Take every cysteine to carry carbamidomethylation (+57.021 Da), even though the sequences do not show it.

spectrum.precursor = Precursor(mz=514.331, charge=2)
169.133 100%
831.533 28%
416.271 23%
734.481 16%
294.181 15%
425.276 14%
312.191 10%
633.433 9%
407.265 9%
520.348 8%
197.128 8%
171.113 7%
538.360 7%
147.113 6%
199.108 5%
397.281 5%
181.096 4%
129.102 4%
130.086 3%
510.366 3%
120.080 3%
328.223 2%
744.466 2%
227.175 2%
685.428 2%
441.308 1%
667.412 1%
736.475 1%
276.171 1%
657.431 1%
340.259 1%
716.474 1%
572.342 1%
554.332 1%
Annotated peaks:
169.133 → a2
831.533 → y7
416.271 → y7^2
734.481 → b7
294.181 → b3
425.276 → internal IPTL
312.191 → internal IPT
633.433 → y5
407.265 → y3
520.348 → y4
197.128 → b2
171.113 → internal PT-CO
538.360 → internal PTLLL
147.113 → y1
199.108 → internal PT
181.096 → internal PT-H2O
129.102 → y1-H2O
130.086 → y1-NH3
120.080 → immonium F
328.223 → internal TLL
227.175 → internal LL
685.428 → internal PTLLLF
441.308 → internal TLLL
276.171 → b3-H2O
340.259 → internal LLL
716.474 → b7-H2O
Candidates, best first:
  (+26)-GIPTLLLFK (prob. 0.85)
  something unlisted (prob. 0.15)
Modifications: an acetaldehyde adduct on the N-terminus | Theoretical neutral mass: 1026.6478 Da | Share of listed intensity explained: 95% | Bond coverage: 7 of 8 | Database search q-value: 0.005 | From protein: Thioredoxin 1 (trxA, P0AA27) | Position in protein: 75-83 | Organism: Escherichia coli

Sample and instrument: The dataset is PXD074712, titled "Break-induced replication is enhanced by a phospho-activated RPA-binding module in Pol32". Organisms in this study: Escherichia coli and Saccharomyces cerevisiae. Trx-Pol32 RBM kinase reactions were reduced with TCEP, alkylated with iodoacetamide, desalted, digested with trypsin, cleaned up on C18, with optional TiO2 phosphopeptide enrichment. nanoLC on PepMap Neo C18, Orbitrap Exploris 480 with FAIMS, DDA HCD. Conditions of this sample: material: recombinant Trx-Pol32 RBM (aa 248-264) fusion protein expressed in E. coli; treatment: in vitro kinase reaction with TAP-tagged Rim11. Protease: trypsin. Tandem mass spectra were obtained on Orbitrap Exploris 480 by means of HCD fragmentation.